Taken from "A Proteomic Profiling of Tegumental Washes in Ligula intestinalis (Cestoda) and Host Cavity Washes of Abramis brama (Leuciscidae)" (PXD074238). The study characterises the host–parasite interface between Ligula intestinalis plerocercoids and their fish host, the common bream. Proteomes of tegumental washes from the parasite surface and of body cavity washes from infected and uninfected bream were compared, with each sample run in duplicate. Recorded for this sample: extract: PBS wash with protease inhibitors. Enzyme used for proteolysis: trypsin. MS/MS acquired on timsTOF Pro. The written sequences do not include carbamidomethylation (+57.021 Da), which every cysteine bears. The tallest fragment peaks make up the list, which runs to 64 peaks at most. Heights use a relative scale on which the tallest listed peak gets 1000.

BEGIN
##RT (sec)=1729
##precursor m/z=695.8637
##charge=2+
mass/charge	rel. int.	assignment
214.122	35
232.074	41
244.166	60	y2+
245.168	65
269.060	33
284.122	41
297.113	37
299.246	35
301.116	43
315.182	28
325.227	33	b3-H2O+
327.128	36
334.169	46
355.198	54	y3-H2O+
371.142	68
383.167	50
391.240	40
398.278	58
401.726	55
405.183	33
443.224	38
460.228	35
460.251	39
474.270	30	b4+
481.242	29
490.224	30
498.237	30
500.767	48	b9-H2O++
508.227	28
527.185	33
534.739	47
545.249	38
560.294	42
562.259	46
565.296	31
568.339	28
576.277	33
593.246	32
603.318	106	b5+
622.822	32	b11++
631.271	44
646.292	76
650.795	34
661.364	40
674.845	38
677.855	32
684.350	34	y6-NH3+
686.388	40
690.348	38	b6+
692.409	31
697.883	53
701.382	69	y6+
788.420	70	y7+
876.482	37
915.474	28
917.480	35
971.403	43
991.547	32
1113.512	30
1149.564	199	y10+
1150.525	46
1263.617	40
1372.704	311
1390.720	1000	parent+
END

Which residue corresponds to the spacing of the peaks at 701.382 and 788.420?
With a residue mass of 87.032, serine (S) matches the gap of 87.038.

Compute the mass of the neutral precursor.
Multiplying (m/z − 1.00728) by 2 gives a neutral mass of 1389.713 Da.

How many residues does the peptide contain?
Residue count: 12.

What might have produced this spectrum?
KITMESLQSEPK (confident)

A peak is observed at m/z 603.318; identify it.
That's b5+ at m/z 603.318, in other words the first 5 residues (KITME), charge 1+.

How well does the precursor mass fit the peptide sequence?
Against the calculated m/z of 695.8660, the error is -3.2 ppm.

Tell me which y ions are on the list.
y2, y6, y7 and y10.

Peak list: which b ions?
b4, b5, b6 and b11.